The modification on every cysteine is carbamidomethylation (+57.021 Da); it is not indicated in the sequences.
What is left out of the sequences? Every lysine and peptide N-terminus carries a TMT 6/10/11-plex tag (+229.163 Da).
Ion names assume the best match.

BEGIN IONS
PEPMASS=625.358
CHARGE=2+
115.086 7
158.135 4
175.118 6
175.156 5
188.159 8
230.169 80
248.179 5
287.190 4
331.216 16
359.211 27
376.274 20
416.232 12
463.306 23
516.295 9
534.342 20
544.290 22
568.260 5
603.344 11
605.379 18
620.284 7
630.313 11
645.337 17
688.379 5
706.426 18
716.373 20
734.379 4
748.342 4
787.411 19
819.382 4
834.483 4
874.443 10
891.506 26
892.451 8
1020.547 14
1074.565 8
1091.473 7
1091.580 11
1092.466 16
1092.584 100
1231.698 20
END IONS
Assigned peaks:
376.274,y1
463.306,y2
534.342,y3
605.379,y4
706.426,y5
834.483,y6
891.506,y7
359.211,b1
416.232,b2
544.290,b3
645.337,b4
716.373,b5
787.411,b6
874.443,b7
331.216,a1
516.295,a3
688.379,a5
230.169,intact tag
Matches: {"EGQTAASK": "99%"}
Modified residues: only the fixed ones | Chemical formula: C47[13C]8H94N12[15N]2O18 | Matched intensity: 58% | Bond coverage: 7 of 7 | Source protein: Ras-related protein Rab-25 (NEMVEDRAFT_v1g174073, A7ST94) | Taxon: Nematostella vectensis | Observed mass: 1248.701 Da | Order not fixed by the main ion series: none

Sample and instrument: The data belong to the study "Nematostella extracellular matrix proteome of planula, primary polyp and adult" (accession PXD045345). Source organism: Nematostella vectensis. The sample: material: decellularized mesoglea (extracellular matrix). Digestion was done with trypsin. What were the spectra measured on? Q Exactive.